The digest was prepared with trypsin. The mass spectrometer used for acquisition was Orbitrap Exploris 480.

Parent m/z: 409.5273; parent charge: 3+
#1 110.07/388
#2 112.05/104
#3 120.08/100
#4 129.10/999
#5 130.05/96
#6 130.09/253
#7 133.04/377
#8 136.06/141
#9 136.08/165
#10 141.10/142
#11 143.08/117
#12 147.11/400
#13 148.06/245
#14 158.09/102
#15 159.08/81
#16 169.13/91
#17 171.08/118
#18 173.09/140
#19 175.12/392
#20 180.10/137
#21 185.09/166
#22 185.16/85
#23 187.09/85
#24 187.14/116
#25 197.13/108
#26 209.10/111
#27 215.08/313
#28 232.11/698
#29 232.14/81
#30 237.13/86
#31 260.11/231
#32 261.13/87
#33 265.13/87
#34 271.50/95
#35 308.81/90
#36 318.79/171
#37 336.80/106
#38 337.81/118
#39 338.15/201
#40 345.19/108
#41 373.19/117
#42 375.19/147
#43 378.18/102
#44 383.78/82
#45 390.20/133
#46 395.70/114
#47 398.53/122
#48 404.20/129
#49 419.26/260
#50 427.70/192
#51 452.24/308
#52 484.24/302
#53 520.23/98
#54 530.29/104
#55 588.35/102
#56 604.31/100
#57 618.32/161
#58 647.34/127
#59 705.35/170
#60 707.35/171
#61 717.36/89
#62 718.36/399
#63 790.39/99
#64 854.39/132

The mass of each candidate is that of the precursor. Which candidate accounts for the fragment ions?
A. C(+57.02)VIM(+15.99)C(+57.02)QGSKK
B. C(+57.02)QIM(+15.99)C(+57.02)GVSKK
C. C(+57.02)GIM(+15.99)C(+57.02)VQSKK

A (C(+57.02)VIM(+15.99)C(+57.02)QGSKK).

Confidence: 99%
Peak labels: 129.10 y1-18, 130.09 y1-17, 133.04 a1, 147.11 y1, 232.11 a2, 260.11 b2, 373.19 b3, 395.70 y7-64^2+, 419.26 y4, 427.70 y7^2+, 452.24 y8-64^2+, 484.24 y8^2+, 520.23 b4, 530.29 y5-17, 707.35 y6, 790.39 y7-64, 854.39 y7